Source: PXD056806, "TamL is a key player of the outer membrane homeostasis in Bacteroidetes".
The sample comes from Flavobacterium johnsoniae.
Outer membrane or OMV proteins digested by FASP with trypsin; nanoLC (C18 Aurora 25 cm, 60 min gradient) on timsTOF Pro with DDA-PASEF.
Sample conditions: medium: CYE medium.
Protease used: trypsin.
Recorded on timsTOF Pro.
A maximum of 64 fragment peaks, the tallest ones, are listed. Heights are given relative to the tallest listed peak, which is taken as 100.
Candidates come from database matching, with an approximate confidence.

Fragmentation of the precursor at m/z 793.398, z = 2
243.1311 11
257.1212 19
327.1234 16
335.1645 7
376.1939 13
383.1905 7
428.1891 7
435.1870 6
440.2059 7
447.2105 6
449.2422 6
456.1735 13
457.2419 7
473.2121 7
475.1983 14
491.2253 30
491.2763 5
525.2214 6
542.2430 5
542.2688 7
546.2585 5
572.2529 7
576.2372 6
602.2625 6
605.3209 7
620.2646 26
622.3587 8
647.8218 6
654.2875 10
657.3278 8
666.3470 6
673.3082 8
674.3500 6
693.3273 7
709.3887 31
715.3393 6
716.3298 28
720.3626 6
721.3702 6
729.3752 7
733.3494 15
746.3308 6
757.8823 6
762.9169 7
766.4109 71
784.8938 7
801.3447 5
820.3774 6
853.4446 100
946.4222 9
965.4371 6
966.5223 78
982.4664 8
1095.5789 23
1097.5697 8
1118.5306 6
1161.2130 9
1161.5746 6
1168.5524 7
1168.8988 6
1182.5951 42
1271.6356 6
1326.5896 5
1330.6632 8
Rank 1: AGQFSELSGSFSQIK
Match confidence: possible, 50%
Could also be: AGQFSEISGSFSQIK (possible, 50%)
Mass alone cannot separate the I and L versions.
Ions assigned (best match):
853.44 y8
966.52 y9
766.41 y7
1182.60 y11
709.39 y6
491.23 b5
716.33 b7-NH3
620.26 b6
1095.58 y10
257.12 b3
733.35 b7
946.42 b10-H2O
622.36 y5
605.32 y5-NH3
473.21 b5-H2O
729.38 y13(2+)
784.89 prec-NH3(2+)
757.88 y14(2+)
715.34 b7-H2O
602.26 b6-H2O
720.36 y13-H2O(2+)
820.38 b8
1326.59 b13